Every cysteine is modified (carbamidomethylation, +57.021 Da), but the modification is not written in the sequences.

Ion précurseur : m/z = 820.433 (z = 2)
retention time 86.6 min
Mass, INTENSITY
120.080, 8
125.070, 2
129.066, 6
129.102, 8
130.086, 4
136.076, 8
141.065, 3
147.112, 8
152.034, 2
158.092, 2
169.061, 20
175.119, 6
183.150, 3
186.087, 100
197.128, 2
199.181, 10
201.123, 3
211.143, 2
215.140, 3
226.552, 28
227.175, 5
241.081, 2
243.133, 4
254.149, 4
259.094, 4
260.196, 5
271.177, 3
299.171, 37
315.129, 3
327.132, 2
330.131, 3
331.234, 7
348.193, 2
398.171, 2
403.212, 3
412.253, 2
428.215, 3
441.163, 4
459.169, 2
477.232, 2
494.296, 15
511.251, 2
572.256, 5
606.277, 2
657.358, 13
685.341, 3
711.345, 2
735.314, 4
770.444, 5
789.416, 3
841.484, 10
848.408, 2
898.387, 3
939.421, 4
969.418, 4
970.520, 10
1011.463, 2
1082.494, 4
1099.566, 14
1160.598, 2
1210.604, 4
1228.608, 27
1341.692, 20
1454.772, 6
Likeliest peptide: GQIIEEEALYYALK - firm
Modifications: none | Theoretical neutral mass: 1638.8505 Da | Matched intensity: 75% | Source protein: Phosphoglycerate dehydrogenase-like oxidoreductase (Ferpe_0822, H9UBP5) | Protein positions: 233-246
Explained peaks: b2 = 186.087, b3 = 299.171, y10 = 1228.608, b2-NH3 = 169.061, y11 = 1341.692, y4 = 494.296, y9 = 1099.566, y5 = 657.358, y7 = 841.484, internal II-CO = 199.181, y8 = 970.520, imm(Y) = 136.076, y1 = 147.112, y1-H2O = 129.102, y3 = 331.234, y12 = 1454.772, y6 = 770.444, y2 = 260.196, internal II = 227.175, y10-H2O = 1210.604, internal IE = 243.133, internal EE = 259.094, y1-NH3 = 130.086, a3 = 271.177, internal EEA = 330.131, internal IE-CO = 215.140, internal ALYY = 511.251, internal EALY = 477.232, a2 = 158.092, internal EEEA = 459.169, internal EE-H2O = 241.081, internal YYA = 398.171, b4 = 412.253, internal YY = 327.132, internal ALY = 348.193

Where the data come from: Taxonomy: Fervidobacterium pennivorans DSM 9078. The sample: strain: DSM 9078; genome: CP003260. Protein cleavage by trypsin. Note that the instrument was Orbitrap Exploris 480.